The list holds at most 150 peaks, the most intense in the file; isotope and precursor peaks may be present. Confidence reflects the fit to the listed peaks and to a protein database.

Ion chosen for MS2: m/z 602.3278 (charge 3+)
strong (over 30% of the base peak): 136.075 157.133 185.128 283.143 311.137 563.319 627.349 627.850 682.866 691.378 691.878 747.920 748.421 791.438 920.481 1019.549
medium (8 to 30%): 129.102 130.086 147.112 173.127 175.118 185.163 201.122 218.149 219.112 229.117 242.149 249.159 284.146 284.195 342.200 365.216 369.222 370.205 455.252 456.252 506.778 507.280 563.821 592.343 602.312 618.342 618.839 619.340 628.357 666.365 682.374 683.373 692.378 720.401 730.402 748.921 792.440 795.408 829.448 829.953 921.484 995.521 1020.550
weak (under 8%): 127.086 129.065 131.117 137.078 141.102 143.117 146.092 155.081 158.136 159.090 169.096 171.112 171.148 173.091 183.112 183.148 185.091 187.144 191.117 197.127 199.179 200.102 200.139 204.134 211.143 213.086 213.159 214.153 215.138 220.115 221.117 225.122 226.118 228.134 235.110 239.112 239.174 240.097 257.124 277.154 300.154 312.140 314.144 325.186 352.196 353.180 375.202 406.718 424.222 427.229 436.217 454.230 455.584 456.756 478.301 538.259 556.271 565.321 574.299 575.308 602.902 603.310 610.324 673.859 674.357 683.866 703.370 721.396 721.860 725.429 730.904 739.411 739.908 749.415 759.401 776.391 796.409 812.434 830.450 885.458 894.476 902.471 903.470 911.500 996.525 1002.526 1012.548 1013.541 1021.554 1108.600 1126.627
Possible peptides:
1. FYLQQLTVETGRPPR [99%]
Modified residues: none
Elemental formula: C82H129N23O23
Matched intensity: 60%
Cleavages seen: 11 of 14
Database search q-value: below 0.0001
Organism: Phaeodactylum tricornutum
Neutral mass: 1803.962 Da
Order not shown by the fragments: T10-R12
Annotated peaks: 136.075: Y immonium; 137.078: Y immonium M+1; 173.127: internal-TV-CO; 175.118: y1; 183.112: internal-TV-H2O; 187.144: internal-LT-CO; 197.127: internal-LT-H2O; 201.122: internal-TV; 214.153: internal-LQ-CO; 215.138: internal-LT; 229.117: internal-VE; 242.149: internal-LQ; 249.159: internal-YL-CO; 257.124: internal-QQ; 277.154: internal-YL; 283.143: a2; 284.146: a2 M+1; 311.137: b2; 312.140: b2 M+1; 342.200: y6^2; 352.196: y3-NH3; 369.222: y3; 370.205: internal-LQQ; 406.718: y7^2; 424.222: b3; 506.778: y9^2; 507.280: y9^2 M+1; 563.319: y10^2; 563.821: y10^2 M+1; 565.321: y5-NH3; 618.342: y11-H2O^2; 618.839: y11-NH3^2; 619.340: y11-NH3^2 M+1; 627.349: y11^2; 627.850: y11^2 M+1; 628.357: y11^2 M+2; 666.365: y6-NH3; 682.374: y12-H2O^2; 682.866: y12-NH3^2; 683.373: y12-NH3^2 M+1; 691.378: y12^2; 691.878: y12^2 M+1; 692.378: y12^2 M+2; 739.411: y13-NH3^2; 739.908: y13-NH3^2 M+1; 747.920: y13^2; 748.421: y13^2 M+1; 748.921: y13^2 M+2; 776.391: b6-NH3; 795.408: y7-NH3; 796.409: y7-NH3 M+1; 812.434: y7; 829.448: y14^2; 829.953: y14^2 M+1; 830.450: y14^2 M+2; 894.476: b7; 911.500: y8; 995.521: y9-NH3; 996.525: y9-NH3 M+1; 1012.548: y9; 1108.600: y10-NH3

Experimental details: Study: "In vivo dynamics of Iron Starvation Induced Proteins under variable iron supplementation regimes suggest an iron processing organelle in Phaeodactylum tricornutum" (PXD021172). The sample material stems from Phaeodactylum tricornutum. Conditions of this sample: material: cells. Proteolysis was carried out with trypsin. Tandem mass spectra were obtained on Q Exactive Plus.